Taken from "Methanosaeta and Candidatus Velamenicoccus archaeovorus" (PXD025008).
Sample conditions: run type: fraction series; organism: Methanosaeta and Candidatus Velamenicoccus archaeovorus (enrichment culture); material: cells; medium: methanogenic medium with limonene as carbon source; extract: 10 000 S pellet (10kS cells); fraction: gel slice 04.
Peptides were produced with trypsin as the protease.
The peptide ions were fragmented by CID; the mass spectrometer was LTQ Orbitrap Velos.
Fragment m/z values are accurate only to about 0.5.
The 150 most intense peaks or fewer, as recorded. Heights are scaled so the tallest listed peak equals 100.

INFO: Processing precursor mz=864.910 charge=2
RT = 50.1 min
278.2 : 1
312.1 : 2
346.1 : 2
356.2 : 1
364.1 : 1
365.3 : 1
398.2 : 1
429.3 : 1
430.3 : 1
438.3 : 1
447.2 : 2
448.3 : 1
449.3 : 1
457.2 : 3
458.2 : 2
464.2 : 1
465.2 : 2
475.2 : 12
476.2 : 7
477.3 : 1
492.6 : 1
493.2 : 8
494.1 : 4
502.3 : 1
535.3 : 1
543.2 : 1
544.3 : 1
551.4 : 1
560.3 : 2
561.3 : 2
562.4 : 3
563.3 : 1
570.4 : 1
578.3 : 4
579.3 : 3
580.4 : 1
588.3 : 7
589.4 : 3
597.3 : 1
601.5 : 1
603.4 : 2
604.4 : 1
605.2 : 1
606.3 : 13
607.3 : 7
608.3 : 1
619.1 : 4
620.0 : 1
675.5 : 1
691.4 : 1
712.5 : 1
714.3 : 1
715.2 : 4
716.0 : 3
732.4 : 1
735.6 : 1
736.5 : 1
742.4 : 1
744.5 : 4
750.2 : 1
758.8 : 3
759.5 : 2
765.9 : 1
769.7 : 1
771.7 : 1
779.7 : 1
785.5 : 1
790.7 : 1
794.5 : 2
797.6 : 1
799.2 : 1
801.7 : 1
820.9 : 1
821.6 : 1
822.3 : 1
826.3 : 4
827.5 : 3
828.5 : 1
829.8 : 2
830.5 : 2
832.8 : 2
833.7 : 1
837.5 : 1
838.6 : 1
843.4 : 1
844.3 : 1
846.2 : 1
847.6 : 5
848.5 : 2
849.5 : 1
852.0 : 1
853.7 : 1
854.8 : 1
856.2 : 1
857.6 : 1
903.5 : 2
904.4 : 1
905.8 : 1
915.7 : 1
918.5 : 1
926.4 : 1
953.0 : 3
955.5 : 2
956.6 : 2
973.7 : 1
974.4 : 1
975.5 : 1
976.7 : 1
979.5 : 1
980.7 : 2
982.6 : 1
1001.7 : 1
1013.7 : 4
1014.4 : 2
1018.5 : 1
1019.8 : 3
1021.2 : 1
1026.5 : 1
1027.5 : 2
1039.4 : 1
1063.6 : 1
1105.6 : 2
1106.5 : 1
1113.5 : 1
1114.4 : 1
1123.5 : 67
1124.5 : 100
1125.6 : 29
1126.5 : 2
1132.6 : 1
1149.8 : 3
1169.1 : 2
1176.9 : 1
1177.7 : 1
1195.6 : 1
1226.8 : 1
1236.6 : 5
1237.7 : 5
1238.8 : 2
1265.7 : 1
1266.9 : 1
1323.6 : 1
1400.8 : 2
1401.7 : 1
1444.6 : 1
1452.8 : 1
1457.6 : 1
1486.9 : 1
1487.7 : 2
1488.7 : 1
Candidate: EISYIPAEGYAAGEMK
Confidence: high
Modifications: none
Calculated mass: 1727.8076 Da
Bond coverage: 3 of 15
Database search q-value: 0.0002
Observed mass: 1727.805 Da
Fragment ions:
475.2	b4-H2O
493.2	b4
494.1	b4 iso1
562.4	y11++
578.3	a5
606.3	y6 or b5
826.3	y8
827.5	y8 iso1
1123.5	y11
1236.6	y12
1237.7	a12